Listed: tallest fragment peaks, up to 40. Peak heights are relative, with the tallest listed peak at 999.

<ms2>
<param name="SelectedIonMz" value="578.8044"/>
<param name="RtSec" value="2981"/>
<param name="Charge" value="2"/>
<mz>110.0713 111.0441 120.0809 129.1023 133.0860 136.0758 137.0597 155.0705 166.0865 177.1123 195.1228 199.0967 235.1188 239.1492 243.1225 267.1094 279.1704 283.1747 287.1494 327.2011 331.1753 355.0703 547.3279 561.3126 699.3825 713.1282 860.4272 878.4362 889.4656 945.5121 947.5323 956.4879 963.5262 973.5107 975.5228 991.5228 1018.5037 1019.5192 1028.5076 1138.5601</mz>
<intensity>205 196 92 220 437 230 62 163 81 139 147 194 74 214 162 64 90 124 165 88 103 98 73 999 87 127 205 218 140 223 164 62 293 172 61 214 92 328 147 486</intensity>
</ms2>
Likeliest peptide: KYNKDGATLF
Reliability: 0.90
Modifications: none
Formula: C53H81N13O16
Bond coverage: 3 of 9
Source protein: Histone acetyltransferase type B catalytic subunit (HAT1, O14929)
Position in protein: 207-216
Residues whose order the peaks leave open: Y2-T8
Explained peaks:
166.09 y_1
279.17 y_2
1028.51 y_9
878.44 b_8
991.52 b_9
860.43 b_8-18
973.51 b_9-18
963.53 a_9
120.08 immonium F
136.08 immonium Y

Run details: The specimen is from Homo sapiens. Experimental condition: material: primary tumor tissue (large intestine); clinical group: colorectal adenocarcinoma; extract: HLA class I peptides (W6/32 immunoprecipitation). Digestion protocol: none (no protease). Acquisition was done on Orbitrap Ascend.